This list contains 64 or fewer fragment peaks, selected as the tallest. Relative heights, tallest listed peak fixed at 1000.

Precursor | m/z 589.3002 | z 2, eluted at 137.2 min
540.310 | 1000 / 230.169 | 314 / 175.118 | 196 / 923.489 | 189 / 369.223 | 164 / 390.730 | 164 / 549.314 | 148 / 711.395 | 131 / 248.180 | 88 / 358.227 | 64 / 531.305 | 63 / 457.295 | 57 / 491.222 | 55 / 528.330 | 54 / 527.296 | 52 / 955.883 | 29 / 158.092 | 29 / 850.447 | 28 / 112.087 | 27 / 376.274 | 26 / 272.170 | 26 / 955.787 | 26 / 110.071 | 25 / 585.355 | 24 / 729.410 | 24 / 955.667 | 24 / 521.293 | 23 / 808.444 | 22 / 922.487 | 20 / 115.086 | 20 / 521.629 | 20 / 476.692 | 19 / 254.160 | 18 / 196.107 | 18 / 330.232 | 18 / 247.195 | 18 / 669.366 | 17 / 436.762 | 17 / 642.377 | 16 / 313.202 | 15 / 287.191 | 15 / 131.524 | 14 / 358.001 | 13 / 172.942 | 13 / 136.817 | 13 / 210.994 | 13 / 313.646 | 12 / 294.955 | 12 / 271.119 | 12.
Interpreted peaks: {"175.118": "y1+ +R", "272.170": "y2+ +P", "369.223": "y3+ +P", "287.191": "b1+ +[TMT6plex]-G", "358.227": "b2+ +A", "457.295": "b3+ +V", "528.330": "b4+ +A", "585.355": "b5+ +G", "642.377": "b6+ +G", "158.092": "y1-NH3+", "254.160": "y2-H2O+", "711.395": "b7-H3PO4+", "808.444": "b8-H3PO4+", "330.232": "a2+", "540.310": "parent-H3PO4++", "112.087": "imm R-NH3", "230.169": "tag ion"}
Top candidate: [TMT6plex]-GAVAGGS[Phospho]PPR (confidence 99%)
Elemental formula: C44[13C]4H82N14[15N]O17P; Monoisotopic mass: 1176.5855 Da; Error: +0.3 ppm; Share of listed intensity explained: 64%; Backbone bonds with an ion: 9 of 9; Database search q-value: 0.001; Measured neutral mass: 1176.586 Da; Residues the ladder does not order: none

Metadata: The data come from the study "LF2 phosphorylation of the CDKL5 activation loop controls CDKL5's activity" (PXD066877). The sample material stems from Chlamydomonas reinhardtii. Sample conditions: method: TMT 6-plex, Q Exactive Plus. The sample was digested using trypsin. Fragmented using HCD.